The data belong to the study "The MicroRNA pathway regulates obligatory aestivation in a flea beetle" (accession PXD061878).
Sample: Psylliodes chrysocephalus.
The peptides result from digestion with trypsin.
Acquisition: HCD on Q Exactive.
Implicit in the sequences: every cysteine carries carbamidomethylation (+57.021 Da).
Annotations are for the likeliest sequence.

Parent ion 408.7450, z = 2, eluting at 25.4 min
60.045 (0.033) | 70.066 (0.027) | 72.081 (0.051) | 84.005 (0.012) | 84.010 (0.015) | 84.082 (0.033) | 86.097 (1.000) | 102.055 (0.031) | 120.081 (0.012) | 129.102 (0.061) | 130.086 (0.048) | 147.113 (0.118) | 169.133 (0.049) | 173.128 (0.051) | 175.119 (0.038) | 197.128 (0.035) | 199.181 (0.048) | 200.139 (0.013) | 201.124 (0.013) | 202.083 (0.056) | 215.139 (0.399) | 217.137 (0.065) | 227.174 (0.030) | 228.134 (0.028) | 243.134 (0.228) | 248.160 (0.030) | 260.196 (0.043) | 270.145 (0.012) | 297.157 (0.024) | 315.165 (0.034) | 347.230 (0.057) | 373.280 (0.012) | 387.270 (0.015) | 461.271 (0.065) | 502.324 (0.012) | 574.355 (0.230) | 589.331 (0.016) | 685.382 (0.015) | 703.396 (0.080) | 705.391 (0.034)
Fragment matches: 147.113 y1 +K, 260.196 y2 +L, 347.230 y3 +S, 461.271 y4 +N, 574.355 y5 +I, 703.396 y6 +E, 243.134 b2 +LE, 129.102 y1-H2O, 130.086 y1-NH3, 685.382 y6-H2O, 215.139 a2, 173.128 internal SL-CO, 200.139 internal IN-CO, 201.124 internal SL, 202.083 internal NS, 228.134 internal IN, 297.157 internal INS-H2O, 315.165 internal INS, 60.045 immonium S, 84.082 immonium K-NH3, 86.097 immonium L/I, 102.055 immonium E
Candidate: LEINSLK, 80%; or IEINSLK, 20%
The I/L forms fit the peaks equally well.